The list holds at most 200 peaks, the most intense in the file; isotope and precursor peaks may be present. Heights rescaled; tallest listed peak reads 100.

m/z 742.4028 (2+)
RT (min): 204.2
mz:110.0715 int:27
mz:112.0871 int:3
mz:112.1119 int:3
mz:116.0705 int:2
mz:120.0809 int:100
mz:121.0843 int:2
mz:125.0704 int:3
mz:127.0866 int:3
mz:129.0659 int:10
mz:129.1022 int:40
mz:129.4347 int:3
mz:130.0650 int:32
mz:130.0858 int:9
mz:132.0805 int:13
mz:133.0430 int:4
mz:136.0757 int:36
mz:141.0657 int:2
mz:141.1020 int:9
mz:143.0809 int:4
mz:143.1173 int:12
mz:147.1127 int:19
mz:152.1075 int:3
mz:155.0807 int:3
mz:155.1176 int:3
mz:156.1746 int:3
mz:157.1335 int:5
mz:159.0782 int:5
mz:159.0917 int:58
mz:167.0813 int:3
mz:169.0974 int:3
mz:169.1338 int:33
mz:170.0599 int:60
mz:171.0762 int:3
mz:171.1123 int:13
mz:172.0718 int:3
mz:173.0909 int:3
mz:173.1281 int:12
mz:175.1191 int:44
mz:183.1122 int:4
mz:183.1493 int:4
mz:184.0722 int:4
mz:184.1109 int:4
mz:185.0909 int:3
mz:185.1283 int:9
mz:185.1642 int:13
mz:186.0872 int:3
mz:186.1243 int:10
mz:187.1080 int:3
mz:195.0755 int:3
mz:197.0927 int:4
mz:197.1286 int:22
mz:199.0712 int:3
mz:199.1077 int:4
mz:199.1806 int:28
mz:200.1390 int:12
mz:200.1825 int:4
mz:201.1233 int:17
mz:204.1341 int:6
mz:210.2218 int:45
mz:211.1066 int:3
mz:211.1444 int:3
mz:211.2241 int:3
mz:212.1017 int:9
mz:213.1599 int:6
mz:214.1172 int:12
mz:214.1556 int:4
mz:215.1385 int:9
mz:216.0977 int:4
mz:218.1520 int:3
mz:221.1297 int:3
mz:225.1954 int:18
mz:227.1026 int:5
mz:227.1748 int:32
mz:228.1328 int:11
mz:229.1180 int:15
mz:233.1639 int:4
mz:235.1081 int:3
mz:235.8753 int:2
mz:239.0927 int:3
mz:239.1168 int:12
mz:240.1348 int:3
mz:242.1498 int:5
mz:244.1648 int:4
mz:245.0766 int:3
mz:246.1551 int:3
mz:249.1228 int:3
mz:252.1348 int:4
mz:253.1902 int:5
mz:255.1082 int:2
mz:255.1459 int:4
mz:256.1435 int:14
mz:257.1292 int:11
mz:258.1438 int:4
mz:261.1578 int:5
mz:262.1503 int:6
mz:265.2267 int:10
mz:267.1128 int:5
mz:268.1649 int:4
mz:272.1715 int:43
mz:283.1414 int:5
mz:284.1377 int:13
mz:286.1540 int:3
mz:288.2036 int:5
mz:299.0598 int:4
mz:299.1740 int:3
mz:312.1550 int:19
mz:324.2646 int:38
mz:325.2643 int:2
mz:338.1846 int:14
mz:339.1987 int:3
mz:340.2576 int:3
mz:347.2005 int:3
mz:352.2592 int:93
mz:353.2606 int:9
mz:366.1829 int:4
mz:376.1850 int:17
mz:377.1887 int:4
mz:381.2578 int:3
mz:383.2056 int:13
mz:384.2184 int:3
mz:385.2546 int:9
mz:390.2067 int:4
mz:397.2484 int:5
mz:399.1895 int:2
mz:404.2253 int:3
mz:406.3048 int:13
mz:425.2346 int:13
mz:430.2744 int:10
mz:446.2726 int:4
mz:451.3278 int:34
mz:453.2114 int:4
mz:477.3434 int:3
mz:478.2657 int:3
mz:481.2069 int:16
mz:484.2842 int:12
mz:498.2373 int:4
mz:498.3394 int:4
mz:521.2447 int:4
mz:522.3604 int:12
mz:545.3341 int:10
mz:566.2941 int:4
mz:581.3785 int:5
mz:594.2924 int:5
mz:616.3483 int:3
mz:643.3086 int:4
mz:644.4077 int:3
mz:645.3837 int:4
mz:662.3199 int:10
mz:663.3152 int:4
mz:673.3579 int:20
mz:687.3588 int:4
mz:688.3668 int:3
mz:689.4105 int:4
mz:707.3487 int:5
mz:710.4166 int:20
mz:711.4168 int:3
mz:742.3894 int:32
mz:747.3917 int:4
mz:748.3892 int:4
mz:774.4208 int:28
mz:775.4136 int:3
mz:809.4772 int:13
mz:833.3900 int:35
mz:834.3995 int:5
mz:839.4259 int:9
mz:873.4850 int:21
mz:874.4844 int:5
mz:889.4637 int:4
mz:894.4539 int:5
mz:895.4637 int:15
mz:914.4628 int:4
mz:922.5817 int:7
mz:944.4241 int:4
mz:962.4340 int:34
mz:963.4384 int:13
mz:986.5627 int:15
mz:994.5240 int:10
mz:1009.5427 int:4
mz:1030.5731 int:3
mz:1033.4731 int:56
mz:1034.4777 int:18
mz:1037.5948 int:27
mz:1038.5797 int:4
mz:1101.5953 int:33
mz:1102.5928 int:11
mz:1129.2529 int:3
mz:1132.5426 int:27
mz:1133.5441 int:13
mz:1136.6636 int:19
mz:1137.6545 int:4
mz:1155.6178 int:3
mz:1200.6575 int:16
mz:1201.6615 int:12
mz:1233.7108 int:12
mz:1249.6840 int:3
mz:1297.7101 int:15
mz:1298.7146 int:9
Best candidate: WPVDLVEM(+15.99)LLPR
Chance of being right: 0.99
Mods: oxidation on M8
Mass error: +0.4 ppm
Share of listed intensity explained: 22%
Bond coverage: 11 of 11
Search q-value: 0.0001
Precursor neutral mass: 1482.791 Da
Order not shown by the fragments: none
Interpreted peaks: imm R-NH3 at 112.0871 | imm W at 159.0917 | y_1 at 175.1191 | y_2-NH3 at 255.1459 | a_2 at 256.1435 | y_2 at 272.1715 | b_2 at 284.1377 | b_3 at 383.2056 | y_3 at 385.2546 | b_4 at 498.2373 | y_4 at 498.3394 | y_5-CH4SO at 581.3785 | y_5 at 645.3837 | y_6-CH4SO at 710.4166 | y_6-CH4SO+i at 711.4168 | y_6 at 774.4208 | b_7 at 839.4259 | y_7 at 873.4850 | y_7+i at 874.4844 | y_8 at 986.5627 | y_9-CH4SO at 1037.5948 | y_9 at 1101.5953 | y_9+i at 1102.5928 | y_10-CH4SO at 1136.6636 | y_10 at 1200.6575 | y_10+i at 1201.6615 | y_11-CH4SO at 1233.7108 | y_11 at 1297.7101 | y_11+i at 1298.7146

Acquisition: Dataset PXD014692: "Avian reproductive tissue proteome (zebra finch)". The material is from Taeniopygia guttata. Gonads dounced in RIPA buffer, 150 µg protein run on NuPAGE gel, 4 molecular-weight fractions per sample, in-gel trypsin digestion, StageTip desalting; EASY-nLC 1200 C18 215-min gradient, Q Exactive HF Top20 DDA, MaxQuant LFQ. The sample: run type: fraction series; extract: RIPA buffer protein extract, SDS-PAGE in-gel tryptic digest. The protein sample was treated with trypsin for digestion. MS/MS fragmentation: HCD.